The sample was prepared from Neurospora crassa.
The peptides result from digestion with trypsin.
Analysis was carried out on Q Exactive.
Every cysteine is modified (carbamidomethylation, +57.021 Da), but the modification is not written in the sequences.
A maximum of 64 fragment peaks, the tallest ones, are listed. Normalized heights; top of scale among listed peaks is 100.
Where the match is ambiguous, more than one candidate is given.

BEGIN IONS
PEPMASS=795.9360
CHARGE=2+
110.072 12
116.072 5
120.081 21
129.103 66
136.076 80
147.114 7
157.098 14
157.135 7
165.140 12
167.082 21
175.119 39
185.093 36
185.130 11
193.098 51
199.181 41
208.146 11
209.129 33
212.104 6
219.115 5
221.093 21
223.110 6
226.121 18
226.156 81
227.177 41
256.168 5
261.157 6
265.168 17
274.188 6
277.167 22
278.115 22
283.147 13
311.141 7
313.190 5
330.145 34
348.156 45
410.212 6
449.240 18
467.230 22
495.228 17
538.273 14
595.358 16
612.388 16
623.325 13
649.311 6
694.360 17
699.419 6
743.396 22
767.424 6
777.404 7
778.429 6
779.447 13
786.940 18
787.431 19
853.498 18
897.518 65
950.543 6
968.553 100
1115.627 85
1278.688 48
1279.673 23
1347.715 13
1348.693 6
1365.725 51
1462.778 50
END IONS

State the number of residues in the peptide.
14 residues in total.

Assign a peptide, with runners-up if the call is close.
KPSYFATPSPQLVR [firm]

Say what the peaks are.
120.081 immonium F; 136.076 immonium Y; 157.098 PS-CO internal; 167.082 PS-H2O internal; 175.119 y1; 185.093 PS internal; 208.146 b2-H2O; 209.129 b2-NH3; 219.115 FA internal; 226.121 PQ internal; 226.156 b2; 274.188 y2; 283.147 YF-CO internal; 311.141 YF internal; 313.190 b3; 330.145 PSY-H2O internal; 348.156 PSY internal; 495.228 PSYF internal; 595.358 y5-NH3; 612.388 y5; 623.325 b5; 694.360 b6; 699.419 y6; 777.404 b7-H2O; 779.447 y7-NH3; 786.940 prec-H2O 2+; 787.431 prec-NH3 2+; 897.518 y8; 950.543 y9-H2O; 968.553 y9; 1115.627 y10; 1278.688 y11; 1347.715 y12-H2O; 1348.693 y12-NH3; 1365.725 y12; 1462.778 y13